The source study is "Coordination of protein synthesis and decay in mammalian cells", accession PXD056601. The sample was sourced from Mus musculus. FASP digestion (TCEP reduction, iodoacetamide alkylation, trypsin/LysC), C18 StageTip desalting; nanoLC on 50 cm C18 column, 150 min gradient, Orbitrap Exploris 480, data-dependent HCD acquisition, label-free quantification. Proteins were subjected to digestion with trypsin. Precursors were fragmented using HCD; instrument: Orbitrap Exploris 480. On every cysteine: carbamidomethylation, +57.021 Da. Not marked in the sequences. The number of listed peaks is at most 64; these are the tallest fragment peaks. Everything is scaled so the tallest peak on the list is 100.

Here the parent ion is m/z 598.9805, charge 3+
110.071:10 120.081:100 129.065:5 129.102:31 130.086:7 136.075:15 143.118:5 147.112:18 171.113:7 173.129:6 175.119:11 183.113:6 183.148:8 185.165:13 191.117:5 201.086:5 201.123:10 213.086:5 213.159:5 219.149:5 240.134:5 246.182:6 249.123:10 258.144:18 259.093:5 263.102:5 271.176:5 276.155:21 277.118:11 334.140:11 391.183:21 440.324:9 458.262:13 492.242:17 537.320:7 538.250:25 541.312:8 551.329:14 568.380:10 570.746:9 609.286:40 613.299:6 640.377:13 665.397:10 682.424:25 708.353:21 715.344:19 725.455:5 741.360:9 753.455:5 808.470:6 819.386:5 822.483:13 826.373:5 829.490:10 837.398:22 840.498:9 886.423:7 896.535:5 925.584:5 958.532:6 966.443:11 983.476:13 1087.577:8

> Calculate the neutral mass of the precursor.
In daltons, 1793.920, from (m/z − 1.00728) × 3.

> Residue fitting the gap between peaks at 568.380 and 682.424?
A gap of 114.044 fits asparagine (N), residue mass 114.043.

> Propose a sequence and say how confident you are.
KVLVGANFEEVAFDEK
Estimated confidence: 99%

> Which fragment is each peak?
147.112 is y1, 276.155 is y2, 391.183 is y3, 538.250 is y4, 609.286 is y5, 708.353 is y6, 837.398 is y7, 966.443 is y8, 440.324 is b4, 568.380 is b6, 682.424 is b7, 829.490 is b8, 958.532 is b9, 1087.577 is b10, 129.102 is y1-H2O, 130.086 is y1-NH3, 258.144 is y2-H2O, 819.386 is y7-H2O, 665.397 is b7-NH3, 129.065 is int GA, 143.118 is int VA-CO, 171.113 is int VA, 185.165 is int VL-CO, 213.159 is int VL, 249.123 is int FE-CO, 259.093 is int EE, 263.102 is int FD, 277.118 is int FE, 334.140 is int AFD, 120.081 is imm(F)

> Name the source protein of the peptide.
Protein disulfide-isomerase (P4hb, P09103), residues 372 to 387.